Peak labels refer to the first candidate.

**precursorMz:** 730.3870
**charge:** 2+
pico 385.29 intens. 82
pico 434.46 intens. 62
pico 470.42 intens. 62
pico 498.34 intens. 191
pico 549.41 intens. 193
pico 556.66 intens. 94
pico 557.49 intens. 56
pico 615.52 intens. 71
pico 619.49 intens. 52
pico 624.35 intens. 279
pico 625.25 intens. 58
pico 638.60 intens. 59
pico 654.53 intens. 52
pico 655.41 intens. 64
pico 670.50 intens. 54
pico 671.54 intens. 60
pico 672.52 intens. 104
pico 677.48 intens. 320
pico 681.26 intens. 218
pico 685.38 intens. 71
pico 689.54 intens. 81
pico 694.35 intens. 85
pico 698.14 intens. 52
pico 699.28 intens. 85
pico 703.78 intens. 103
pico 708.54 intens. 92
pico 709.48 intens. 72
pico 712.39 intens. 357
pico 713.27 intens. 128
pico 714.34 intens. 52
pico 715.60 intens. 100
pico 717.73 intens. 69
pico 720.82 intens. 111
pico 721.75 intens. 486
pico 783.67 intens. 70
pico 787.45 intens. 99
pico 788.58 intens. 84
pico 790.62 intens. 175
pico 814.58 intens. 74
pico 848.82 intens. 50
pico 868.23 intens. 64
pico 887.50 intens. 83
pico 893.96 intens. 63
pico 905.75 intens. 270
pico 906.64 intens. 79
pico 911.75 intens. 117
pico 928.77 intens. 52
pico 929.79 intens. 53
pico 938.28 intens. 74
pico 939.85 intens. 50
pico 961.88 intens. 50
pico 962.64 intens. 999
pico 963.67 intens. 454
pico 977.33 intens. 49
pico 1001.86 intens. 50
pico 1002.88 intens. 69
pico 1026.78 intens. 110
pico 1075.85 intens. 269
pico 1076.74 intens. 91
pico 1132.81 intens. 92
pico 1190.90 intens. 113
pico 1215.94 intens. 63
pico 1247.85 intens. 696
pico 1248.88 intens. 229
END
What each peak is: 434.46 -> y4 | 549.41 -> y5 | 677.48 -> y6 | 790.62 -> y7 | 905.75 -> y8 | 962.64 -> y9 | 1075.85 -> y10 | 1190.90 -> y11 | 1247.85 -> y12 | 681.26 -> y13²⁺ | 385.29 -> b4 | 498.34 -> b5 | 670.50 -> b7 | 783.67 -> b8 | 911.75 -> b9 | 1026.78 -> b10 | 470.42 -> a5 | 721.75 -> prec-H2O²⁺ | 906.64 -> y8+i | 963.67 -> y9+i | 1076.74 -> y10+i | 1248.88 -> y12+i
Proposed peptide: VLGDLGDLQDSSIK (99%)
Molecular formula: C62H106N16O24; Theoretical neutral mass: 1458.7566 Da; Cleavages seen: 10 of 13; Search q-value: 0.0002; Observed mass: 1458.759 Da

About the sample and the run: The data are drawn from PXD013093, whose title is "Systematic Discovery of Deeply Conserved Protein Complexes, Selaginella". Species sampled: Selaginella moellendorffii. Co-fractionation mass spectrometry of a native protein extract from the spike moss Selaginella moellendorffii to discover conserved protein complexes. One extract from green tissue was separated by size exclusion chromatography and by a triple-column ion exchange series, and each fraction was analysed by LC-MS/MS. Recorded for this sample: run type: fraction series; material: green tissue; extract: native protein extract, size exclusion chromatography; fraction: SEC fraction 03. Digestion was done with trypsin. Instrument for these spectra: Orbitrap Fusion Lumos. The fragment scans are low resolution (about ±0.5 m/z).